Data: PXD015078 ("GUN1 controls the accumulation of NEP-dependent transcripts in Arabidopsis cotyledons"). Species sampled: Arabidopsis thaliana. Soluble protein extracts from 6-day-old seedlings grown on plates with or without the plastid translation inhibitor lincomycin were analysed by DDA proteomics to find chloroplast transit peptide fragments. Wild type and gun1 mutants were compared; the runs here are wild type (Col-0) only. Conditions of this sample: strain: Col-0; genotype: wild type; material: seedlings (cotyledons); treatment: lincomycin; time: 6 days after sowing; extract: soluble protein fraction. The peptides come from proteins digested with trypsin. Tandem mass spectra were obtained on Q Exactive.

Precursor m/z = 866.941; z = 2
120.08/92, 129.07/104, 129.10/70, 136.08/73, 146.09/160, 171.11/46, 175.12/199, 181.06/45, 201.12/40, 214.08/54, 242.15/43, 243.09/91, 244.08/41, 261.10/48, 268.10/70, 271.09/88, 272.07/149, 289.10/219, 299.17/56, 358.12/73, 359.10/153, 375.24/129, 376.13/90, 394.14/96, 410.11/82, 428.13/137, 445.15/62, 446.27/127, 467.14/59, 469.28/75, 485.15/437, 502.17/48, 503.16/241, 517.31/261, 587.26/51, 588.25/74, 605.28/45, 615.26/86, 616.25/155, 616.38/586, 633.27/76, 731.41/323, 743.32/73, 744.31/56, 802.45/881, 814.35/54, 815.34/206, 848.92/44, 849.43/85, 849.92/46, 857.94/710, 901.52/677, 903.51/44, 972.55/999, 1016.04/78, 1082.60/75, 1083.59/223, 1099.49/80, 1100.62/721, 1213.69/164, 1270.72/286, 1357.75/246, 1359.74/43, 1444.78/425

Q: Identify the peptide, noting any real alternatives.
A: QC(cam)SSGLQAVADVAASIR [99%]

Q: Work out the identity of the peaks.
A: {"int GL": 171.11, "y1": 175.12, "int SI": 201.12, "int LQ": 242.15, "a2": 261.10, "b2-H2O": 271.09, "b2-NH3": 272.07, "b2": 289.10, "int GLQ": 299.17, "b3-H2O": 358.12, "b3-NH3": 359.10, "y3": 375.24, "b3": 376.13, "b4-H2O": 445.15, "y4": 446.27, "b5-H2O": 502.17, "b5-NH3": 503.16, "y5": 517.31, "a6": 605.28, "b6-H2O": 615.26, "b6-NH3": 616.25, "y6": 616.38, "b6": 633.27, "y7": 731.41, "b7-H2O": 743.32, "b7-NH3": 744.31, "y8": 802.45, "b8-H2O": 814.35, "b8-NH3": 815.34, "parent-H2O++": 857.94, "y9": 901.52, "y10": 972.55, "y11-H2O": 1082.60, "y11-NH3": 1083.59, "b11-H2O": 1099.49, "y11": 1100.62, "y12": 1213.69, "y13": 1270.72, "y14": 1357.75, "y15": 1444.78}

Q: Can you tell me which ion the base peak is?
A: The ion at m/z 972.55 is y10, corresponding to the last 10 residues (AVADVAASIR), charge 1+.

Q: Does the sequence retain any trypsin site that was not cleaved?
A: None present.

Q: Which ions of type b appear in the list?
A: b2, b3 and b6.

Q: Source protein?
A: 3-ketoacyl-CoA thiolase 5, peroxisomal (KAT5, Q570C8), residues 136 to 152 (not unique: other genes encoding it, 3).